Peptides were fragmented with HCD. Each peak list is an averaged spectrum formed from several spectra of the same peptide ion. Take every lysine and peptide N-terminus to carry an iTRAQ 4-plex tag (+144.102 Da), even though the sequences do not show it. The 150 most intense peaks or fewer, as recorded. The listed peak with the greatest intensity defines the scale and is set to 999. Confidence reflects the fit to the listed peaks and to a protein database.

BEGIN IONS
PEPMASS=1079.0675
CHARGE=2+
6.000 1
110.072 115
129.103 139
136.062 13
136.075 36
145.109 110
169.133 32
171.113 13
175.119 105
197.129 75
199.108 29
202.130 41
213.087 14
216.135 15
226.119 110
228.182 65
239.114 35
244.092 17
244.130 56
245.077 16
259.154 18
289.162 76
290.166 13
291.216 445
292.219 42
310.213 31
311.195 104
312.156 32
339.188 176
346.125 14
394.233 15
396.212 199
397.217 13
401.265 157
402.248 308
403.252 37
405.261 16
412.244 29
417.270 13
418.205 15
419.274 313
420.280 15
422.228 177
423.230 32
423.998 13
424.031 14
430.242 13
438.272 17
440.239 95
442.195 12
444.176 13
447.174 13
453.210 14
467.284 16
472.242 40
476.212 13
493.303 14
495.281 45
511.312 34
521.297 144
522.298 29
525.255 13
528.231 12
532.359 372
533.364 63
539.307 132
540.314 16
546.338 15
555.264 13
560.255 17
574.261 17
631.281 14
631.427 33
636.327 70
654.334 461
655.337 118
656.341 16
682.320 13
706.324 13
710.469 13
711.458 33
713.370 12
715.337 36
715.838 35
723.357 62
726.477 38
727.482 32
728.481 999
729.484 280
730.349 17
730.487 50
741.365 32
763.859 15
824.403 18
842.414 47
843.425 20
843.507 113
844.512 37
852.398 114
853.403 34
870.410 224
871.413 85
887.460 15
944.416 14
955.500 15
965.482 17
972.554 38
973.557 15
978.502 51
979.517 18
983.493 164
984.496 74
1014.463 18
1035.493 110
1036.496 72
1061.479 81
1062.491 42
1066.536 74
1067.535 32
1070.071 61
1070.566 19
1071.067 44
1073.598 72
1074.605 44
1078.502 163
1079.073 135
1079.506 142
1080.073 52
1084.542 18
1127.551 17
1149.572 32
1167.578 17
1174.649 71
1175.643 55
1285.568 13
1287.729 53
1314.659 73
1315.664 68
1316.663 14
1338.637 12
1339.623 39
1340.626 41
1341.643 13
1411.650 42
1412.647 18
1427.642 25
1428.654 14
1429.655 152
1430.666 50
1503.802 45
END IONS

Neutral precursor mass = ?
It is 2156.120 Da, since (m/z − 1.00728) × 2 gives that value.

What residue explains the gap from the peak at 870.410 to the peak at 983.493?
Between the peaks lies a gap of 113.083, matching leucine or isoleucine (L/I), for which the residue mass is 113.084.

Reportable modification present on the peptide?
No modification to report.

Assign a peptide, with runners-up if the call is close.
- GHTVDSELTTEDPVIQK | confident

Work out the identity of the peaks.
* 291.216 = y1+
* 419.274 = y2+
* 532.359 = y3+
* 631.427 = y4+
* 728.481 = y5+
* 843.507 = y6+
* 972.554 = y7+
* 1073.598 = y8+
* 1174.649 = y9+
* 1287.729 = y10+
* 1503.802 = y12+
* 978.502 = y16++
* 202.130 = b1+
* 339.188 = b2+
* 440.239 = b3+
* 539.307 = b4+
* 654.334 = b5+
* 741.365 = b6+
* 870.410 = b7+
* 983.493 = b8+
* 1084.542 = b9+
* 1429.655 = b12+
* 715.337 = b12++
* 763.859 = b13++
* 401.265 = y2-H2O+
* 402.248 = y2-NH3+
* 711.458 = y5-NH3+
* 422.228 = b3-H2O+
* 521.297 = b4-H2O+
* 636.327 = b5-H2O+
* 723.357 = b6-H2O+
* 852.398 = b7-H2O+
* 965.482 = b8-H2O+
* 1066.536 = b9-H2O+
* 1167.578 = b10-H2O+
* 1411.650 = b12-H2O+
* 706.324 = b12-H2O++
* 311.195 = a2+
* 412.244 = a3+
* 511.312 = a4+
* 713.370 = a6+
* 842.414 = a7+
* 955.500 = a8+
* 1070.071 = precursor-H2O++
* 1079.073 = precursor++
* 169.133 = int PV-CO
* 197.129 = int PV
* 213.087 = int DP
* 239.114 = int HT
* 245.077 = int ED
* 310.213 = int PVI
* 312.156 = int DPV
* 346.125 = int TED
* 438.272 = int PVIQ
* 447.174 = int TTED
* 453.210 = int HTVD
* 110.072 = imm(H)
* 145.109 = tag ion
* 292.219 = y1+ 13C
* 403.252 = y2-NH3+ 13C
* 420.280 = y2+ 13C
* 423.230 = b3-H2O+ 13C
* 522.298 = b4-H2O+ 13C
* 533.364 = y3+ 13C
* 540.314 = b4+ 13C
* 655.337 = b5+ 13C
* 656.341 = b5+ 13C2
* 715.838 = b12++ 13C
* 729.484 = y5+ 13C
* 730.487 = y5+ 13C2
* 843.425 = a7+ 13C
* 844.512 = y6+ 13C
* 853.403 = b7-H2O+ 13C
* 871.413 = b7+ 13C
* 973.557 = y7+ 13C
* 984.496 = b8+ 13C
* 1067.535 = b9-H2O+ 13C
* 1070.566 = precursor-H2O++ 13C
* 1071.067 = precursor-H2O++ 13C2
* 1074.605 = y8+ 13C
* 1175.643 = y9+ 13C
* 1412.647 = b12-H2O+ 13C
* 1430.666 = b12+ 13C

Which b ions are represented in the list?
b1, b2, b3, b4, b5, b6, b7, b8, b9, b12 and b13.

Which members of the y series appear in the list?
y1, y2, y3, y4, y5, y6, y7, y8, y9, y10, y12 and y16.

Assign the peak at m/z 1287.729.
Ion: y10+. m/z: 1287.729. Corresponds to the last 10 residues (LTTEDPVIQK), charge 1+.